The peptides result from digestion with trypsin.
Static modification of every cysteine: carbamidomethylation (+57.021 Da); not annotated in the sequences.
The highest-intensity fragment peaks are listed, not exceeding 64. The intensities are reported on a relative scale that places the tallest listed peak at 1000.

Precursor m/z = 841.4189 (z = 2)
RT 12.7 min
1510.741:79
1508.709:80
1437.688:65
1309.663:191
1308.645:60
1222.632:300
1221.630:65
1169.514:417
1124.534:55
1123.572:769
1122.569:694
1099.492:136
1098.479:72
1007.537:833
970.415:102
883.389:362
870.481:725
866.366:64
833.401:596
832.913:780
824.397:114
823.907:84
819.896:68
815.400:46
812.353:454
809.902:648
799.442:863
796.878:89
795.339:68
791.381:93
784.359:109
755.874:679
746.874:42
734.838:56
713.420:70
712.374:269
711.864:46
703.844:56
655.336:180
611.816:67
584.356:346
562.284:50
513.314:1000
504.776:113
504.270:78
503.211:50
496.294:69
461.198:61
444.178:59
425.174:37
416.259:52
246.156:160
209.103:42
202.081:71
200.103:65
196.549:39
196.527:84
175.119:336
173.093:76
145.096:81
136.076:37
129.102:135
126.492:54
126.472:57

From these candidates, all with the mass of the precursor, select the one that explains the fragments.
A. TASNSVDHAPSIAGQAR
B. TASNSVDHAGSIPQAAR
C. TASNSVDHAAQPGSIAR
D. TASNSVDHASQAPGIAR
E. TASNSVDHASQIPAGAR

Answer D: TASNSVDHASQAPGIAR. How many b and y ions does each candidate match? 14 for A, 14 for B, 14 for C, 20 for D and 17 for E.

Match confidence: 0.99
Peak identities:
145.096: a_2
173.093: b_2
175.119: y_1
200.103: internal QA
202.081: internal SN
209.103: internal HA
246.156: y_2
416.259: y_4
444.178: b_5-NH3
461.198: b_5
496.294: y_5-NH3
504.270: y_10^2+
513.314: y_5
584.356: y_6
711.864: y_14^2+
784.359: a_8
799.442: y_8
812.353: b_8
832.913: prec-NH3^2+
866.366: b_9-NH3
870.481: y_9
883.389: b_9
970.415: b_10
1007.537: y_10
1098.479: b_11
1122.569: y_11
1123.572: y_11 M+1
1169.514: b_12
1221.630: y_12
1308.645: y_13